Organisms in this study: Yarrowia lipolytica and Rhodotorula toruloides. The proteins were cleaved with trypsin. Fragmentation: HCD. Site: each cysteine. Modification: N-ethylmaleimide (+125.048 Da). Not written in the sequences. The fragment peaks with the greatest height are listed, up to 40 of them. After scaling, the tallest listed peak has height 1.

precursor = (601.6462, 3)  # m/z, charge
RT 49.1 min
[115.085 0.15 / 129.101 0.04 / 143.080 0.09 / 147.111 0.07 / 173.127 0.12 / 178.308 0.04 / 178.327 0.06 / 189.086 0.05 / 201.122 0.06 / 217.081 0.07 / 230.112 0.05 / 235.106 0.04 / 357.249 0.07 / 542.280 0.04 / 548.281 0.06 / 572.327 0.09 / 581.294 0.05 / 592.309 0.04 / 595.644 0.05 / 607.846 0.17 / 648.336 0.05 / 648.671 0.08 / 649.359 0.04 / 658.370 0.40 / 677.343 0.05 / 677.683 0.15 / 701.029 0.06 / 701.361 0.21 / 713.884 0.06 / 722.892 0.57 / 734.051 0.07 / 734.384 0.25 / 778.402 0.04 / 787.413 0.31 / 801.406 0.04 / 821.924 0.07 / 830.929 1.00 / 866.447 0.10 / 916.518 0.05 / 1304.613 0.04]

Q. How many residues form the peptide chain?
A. 17 amino acid residues.

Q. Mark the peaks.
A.
115.085  a2
129.101  y1-H2O
143.080  b2
147.111  y1
189.086  internal-SE-CO
217.081  internal-SE
230.112  b3
235.106  internal-FS
357.249  y3
572.327  y10^2
595.644  precursor-H2O^3
607.846  y11^2
649.359  y12-H2O^2
658.370  y12^2
713.884  y13-H2O^2
722.892  y13^2
778.402  y14-H2O^2
787.413  y14^2
821.924  y15-H2O^2
830.929  y15^2
866.447  y16^2
916.518  y8

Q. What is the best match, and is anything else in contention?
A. {"AASEETAARPEVFSPLK": "99%"}

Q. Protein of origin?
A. Dipeptidyl-peptidase V (AAT19DRAFT_8736, A0A2T0AI30, Rhodotorula toruloides), residues 291 to 307 (not unique: other genes encoding it, 1).

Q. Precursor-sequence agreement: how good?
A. Computed m/z 601.6476, giving -2.4 ppm error.

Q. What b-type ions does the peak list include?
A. b2 and b3.

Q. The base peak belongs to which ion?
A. That peak, m/z 830.929, is y15^2: the last 15 residues (SEETAARPEVFSPLK), charge 2+.